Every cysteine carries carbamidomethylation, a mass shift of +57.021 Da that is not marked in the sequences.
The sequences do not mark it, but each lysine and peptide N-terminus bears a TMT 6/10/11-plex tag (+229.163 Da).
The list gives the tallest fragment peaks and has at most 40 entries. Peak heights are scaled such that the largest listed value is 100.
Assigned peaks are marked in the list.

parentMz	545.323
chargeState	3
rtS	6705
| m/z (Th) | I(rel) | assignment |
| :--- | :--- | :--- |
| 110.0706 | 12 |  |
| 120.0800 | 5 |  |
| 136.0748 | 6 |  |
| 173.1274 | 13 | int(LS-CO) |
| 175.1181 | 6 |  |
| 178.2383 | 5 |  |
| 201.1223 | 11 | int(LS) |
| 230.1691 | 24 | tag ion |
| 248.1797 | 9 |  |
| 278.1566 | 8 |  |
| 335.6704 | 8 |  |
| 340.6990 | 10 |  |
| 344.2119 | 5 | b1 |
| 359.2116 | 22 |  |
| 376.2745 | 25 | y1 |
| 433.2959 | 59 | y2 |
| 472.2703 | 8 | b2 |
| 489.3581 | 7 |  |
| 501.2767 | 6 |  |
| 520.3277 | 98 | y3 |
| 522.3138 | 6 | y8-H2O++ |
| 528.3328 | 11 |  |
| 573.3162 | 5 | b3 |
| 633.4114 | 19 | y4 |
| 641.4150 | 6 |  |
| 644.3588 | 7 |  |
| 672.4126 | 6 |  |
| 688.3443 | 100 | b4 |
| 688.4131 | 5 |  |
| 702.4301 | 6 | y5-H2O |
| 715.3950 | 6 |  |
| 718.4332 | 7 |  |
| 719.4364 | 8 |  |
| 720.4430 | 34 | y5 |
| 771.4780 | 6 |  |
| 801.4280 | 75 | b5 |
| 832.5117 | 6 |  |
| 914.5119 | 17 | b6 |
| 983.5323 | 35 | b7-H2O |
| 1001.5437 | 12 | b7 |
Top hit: NQTDLLSLSGK
Probability: 0.99
Other possibilities: none in contention
PTMs: only the fixed ones; Explained intensity: 76%; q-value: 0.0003; Residues the ladder does not order: none

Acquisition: This sample is of Felis catus origin. Protein cleavage by trypsin. Measurements were performed with Orbitrap Fusion Lumos as the instrument.